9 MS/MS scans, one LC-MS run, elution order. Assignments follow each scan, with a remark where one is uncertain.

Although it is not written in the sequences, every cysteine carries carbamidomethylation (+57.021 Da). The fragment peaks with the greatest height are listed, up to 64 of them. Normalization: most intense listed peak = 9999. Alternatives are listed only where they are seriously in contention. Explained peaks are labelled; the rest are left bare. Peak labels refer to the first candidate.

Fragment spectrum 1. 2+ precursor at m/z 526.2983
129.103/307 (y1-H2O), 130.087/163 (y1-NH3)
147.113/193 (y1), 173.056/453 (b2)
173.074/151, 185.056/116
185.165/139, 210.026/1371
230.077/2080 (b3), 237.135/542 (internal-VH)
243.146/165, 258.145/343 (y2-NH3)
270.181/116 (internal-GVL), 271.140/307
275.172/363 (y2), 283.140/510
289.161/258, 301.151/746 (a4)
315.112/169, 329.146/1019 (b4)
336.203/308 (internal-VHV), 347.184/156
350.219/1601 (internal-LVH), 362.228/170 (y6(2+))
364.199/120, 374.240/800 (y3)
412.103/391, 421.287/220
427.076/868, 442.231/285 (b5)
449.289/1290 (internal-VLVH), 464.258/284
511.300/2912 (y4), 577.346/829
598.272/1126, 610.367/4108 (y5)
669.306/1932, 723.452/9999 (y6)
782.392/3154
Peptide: DGGVLVHVQK - almost certain

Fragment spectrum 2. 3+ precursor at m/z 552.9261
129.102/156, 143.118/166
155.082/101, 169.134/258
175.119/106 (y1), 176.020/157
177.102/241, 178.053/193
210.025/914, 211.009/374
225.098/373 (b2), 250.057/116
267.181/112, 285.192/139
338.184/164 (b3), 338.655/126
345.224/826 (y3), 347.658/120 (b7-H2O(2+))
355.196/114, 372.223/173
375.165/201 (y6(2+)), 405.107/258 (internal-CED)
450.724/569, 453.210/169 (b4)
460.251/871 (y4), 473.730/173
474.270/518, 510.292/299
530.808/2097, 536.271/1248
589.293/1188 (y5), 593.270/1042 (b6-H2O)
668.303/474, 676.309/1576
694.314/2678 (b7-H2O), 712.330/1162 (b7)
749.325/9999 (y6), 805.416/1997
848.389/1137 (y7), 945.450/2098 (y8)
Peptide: SHLDGTTPVCEDIGR - almost certain

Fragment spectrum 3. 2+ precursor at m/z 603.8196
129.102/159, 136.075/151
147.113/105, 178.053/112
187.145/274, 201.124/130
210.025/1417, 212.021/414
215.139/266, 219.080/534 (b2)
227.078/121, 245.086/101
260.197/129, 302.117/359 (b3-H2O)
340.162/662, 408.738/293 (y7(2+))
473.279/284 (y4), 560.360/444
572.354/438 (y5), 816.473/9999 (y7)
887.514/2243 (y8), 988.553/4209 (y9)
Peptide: M[Oxidation]ATAPFVQIGR - almost certain

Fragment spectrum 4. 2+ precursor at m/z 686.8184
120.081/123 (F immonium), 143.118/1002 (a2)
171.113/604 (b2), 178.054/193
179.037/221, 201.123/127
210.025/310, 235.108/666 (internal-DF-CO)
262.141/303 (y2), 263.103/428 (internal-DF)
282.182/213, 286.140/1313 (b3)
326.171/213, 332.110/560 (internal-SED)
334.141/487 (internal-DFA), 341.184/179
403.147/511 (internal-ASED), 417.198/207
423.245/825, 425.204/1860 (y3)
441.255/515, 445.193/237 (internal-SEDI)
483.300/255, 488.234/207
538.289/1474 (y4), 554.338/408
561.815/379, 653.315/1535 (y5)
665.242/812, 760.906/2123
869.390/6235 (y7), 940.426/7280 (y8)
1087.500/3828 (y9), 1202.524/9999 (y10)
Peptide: AVDFASEDIYDK - almost certain

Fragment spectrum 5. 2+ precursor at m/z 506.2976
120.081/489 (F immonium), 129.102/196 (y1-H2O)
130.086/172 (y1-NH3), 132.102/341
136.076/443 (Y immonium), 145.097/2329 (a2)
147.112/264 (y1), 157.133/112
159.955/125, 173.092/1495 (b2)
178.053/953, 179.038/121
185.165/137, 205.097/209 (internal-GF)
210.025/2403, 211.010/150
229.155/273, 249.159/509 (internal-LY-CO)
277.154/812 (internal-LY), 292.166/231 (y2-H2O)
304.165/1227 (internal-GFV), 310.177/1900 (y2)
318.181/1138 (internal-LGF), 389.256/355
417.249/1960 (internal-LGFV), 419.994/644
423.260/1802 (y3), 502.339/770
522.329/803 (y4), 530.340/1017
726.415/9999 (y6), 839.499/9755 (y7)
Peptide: TALGFVLYK - almost certain

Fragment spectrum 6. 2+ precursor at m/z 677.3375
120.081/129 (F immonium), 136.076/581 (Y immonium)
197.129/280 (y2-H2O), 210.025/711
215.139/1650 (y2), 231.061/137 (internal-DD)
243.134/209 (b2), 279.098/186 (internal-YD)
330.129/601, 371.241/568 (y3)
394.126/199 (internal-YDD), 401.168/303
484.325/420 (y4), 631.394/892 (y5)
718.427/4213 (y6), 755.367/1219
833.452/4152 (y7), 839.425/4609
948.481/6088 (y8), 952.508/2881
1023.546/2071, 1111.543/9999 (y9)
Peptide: EIYDDSFIRPV - almost certain

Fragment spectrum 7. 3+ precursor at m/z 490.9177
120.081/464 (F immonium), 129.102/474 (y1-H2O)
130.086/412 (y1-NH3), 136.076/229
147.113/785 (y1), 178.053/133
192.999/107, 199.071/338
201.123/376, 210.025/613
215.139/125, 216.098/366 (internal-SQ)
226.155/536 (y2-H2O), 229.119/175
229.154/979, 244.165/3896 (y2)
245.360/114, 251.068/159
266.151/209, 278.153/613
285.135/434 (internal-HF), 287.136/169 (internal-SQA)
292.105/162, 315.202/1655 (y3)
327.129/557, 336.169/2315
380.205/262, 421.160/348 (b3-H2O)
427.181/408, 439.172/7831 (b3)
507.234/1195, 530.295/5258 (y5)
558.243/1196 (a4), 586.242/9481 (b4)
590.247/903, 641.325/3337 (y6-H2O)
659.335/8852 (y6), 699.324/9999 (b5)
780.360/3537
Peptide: DWHFLLESQAPK - almost certain

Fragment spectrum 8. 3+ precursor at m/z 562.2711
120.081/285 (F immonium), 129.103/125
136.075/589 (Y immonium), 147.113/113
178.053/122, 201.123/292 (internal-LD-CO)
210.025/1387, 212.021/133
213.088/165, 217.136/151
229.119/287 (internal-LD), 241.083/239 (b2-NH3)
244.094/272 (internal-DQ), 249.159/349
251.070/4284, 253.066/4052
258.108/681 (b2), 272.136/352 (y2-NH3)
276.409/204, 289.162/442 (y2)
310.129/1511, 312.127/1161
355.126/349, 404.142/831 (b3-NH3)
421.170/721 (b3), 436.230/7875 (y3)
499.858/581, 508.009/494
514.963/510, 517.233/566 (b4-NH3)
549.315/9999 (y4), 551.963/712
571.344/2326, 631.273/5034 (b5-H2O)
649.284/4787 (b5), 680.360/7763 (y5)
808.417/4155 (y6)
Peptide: QEYLDIDQMIFNR - almost certain

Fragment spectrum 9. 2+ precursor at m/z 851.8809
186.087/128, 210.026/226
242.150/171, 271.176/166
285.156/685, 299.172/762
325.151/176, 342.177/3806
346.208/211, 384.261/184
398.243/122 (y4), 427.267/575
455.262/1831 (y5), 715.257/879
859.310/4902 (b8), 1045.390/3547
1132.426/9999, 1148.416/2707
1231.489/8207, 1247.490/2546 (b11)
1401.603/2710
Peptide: EEPGGCTQMAWGPPGK with an M+1 precursor - less likely

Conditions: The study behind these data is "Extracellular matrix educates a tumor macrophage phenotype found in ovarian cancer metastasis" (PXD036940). The sample under study is from Homo sapiens. Decellularized tissue sections; ECM enriched, solubilized in 8 M urea, reduced, alkylated, Lys-C and trypsin digested; label-free nanoUPLC-MS/MS (Orbitrap), Mascot search. Enzyme: trypsin. The mass spectrometer used for acquisition was Q Exactive.